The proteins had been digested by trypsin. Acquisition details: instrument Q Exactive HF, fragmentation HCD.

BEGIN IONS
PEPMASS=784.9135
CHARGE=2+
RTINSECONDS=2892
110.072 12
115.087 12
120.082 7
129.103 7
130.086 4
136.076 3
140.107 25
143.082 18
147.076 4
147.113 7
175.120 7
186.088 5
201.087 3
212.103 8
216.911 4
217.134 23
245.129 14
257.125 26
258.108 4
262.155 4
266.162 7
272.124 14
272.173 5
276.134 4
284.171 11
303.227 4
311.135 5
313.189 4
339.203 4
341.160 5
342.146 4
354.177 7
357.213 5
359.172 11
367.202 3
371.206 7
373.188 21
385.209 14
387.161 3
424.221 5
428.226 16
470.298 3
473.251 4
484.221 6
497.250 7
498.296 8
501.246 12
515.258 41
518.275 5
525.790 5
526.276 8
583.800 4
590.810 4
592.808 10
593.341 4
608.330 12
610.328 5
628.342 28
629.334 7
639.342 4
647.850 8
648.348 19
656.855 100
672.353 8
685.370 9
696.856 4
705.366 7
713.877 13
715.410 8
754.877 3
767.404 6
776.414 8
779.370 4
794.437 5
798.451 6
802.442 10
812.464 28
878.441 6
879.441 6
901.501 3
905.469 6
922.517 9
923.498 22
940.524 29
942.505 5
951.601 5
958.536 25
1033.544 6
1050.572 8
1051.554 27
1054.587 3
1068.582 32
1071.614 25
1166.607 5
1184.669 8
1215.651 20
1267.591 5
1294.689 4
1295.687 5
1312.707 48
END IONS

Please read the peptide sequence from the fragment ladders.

The 2+ precursor ion, m/z 784.9135, has neutral mass 1567.812 Da.

y series read C-terminus first; origin at water plus a proton (19.018):
y1 147.113: +128.095 = K
y2 284.171: +137.058 = H
y3 371.206: +87.035 = S
y4 428.226: +57.020 = G
y5 515.258: +87.032 = S
y6 628.342: +113.084 = L/I
y 812.464: +184.122 = maybe A + L/I; order not shown
y 940.524: +128.060 = Q
y 1068.582: +128.058 = Q
y 1215.651: +147.069 = F
y 1312.707: +97.056 = P
Difference between MH+ and the last y ion: 256.11 = tentatively Q + Q

b series, reading in from the N-terminus, initial value a proton (1.007):
b2 143.082: +142.075 = tentatively A + A
b3 257.125: +114.043 = N
b4 354.177: +97.052 = P
b5 501.246: +147.069 = F

Result: [142.075 Da]NPFQQ[184.122 Da]LSGSHK, incomplete where a mass is shown. Each L may be isoleucine.

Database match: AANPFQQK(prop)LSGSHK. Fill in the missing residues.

The gap of 142.075 is AA, calculated 142.074.
The gap of 184.122 is K(prop), calculated 184.121.
Its calculated mass is 1567.811 Da, and the precursor gives 1567.812.

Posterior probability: 90%
Fragment assignments: 147.113: y1, 284.171: y2, 371.206: y3, 428.226: y4, 515.258: y5, 628.342: y6, 812.464: y7, 940.524: y8, 1068.582: y9, 1215.651: y10, 608.330: y10++, 1312.707: y11, 656.855: y11++, 713.877: y12++, 143.082: b2, 257.125: b3, 354.177: b4, 501.246: b5, 129.103: y1-H2O, 130.086: y1-NH3, 266.162: y2-H2O, 497.250: y5-H2O, 610.328: y6-H2O, 922.517: y8-H2O, 923.498: y8-NH3, 1050.572: y9-H2O, 1051.554: y9-NH3, 525.790: y9-H2O++, 526.276: y9-NH3++, 1294.689: y11-H2O, 1295.687: y11-NH3, 647.850: y11-H2O++, 648.348: y11-NH3++, 705.366: y12-NH3++, 484.221: b5-NH3, 590.810: b11-H2O++, 115.087: a2, 473.251: a5, 186.088: int AN, 212.103: int NP, 217.134: int PF-CO, 245.129: int PF, 276.134: int FQ, 313.189: int QK(prop), 359.172: int NPF, 373.188: int PFQ, 685.370: int PFQQK(prop), 798.451: int PFQQK(prop)L, 110.072: imm. H, 120.082: imm. F